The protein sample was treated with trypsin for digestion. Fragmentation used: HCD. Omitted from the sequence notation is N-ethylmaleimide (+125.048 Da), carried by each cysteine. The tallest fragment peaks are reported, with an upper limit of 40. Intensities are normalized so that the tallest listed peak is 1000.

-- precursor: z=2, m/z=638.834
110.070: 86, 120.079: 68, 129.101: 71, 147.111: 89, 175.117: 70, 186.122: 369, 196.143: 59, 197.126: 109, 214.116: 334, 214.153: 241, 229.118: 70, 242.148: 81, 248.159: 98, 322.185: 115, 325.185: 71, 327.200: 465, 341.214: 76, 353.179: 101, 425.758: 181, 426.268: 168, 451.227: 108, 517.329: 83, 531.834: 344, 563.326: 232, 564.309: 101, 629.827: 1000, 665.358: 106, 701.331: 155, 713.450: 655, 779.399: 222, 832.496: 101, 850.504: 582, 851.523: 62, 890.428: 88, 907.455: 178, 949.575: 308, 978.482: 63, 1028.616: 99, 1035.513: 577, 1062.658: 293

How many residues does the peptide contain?
11 amino acid residues.

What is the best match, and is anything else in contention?
QIGAQNTLEFR, secure, 99%

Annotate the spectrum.
175.117 = y1; 322.185 = y2; 451.227 = y3; 564.309 = y4; 665.358 = y5; 779.399 = y6; 907.455 = y7; 1035.513 = y9; 242.148 = b2; 890.428 = y7-NH3; 353.179 = b4-NH3; 214.153 = a2; 629.827 = prec-H2O²⁺; 120.079 = imm. F